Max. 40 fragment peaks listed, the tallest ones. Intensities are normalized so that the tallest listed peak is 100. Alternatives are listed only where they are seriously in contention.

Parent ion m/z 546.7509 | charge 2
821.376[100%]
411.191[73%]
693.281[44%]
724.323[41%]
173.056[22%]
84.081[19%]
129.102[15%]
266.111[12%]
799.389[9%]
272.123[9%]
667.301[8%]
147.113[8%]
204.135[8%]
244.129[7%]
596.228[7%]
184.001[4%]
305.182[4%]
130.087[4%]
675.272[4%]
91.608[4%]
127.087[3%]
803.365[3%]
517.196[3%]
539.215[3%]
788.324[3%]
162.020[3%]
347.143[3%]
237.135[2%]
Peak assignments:
imm K-NH3: 84.081
y1-H2O: 129.102
y1-NH3: 130.087
y1: 147.113
b2: 173.056
y2: 204.135
a3: 244.129
b3: 272.123
y3: 305.182
y9 2+: 411.191
y7: 667.301
y8: 724.323
b9: 788.324
y9-H2O: 803.365
y9: 821.376
Assignment: DGVPGGPGETGK, carrying a sodium ion in place of a proton (+21.982 Da) at an undetermined site 90%
Protein match: Collagen alpha-3(VI) chain (COL6A3, P12111)
Location: 2185-2196
Taxon: Homo sapiens

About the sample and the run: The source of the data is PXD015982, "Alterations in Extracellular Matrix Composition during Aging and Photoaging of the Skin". The sample was obtained from Homo sapiens. Conditions of this sample: material: skin, hip; extract: cellular fraction (NaCl/CHAPS). Proteolysis: trypsin. Instrument: LTQ Orbitrap Velos.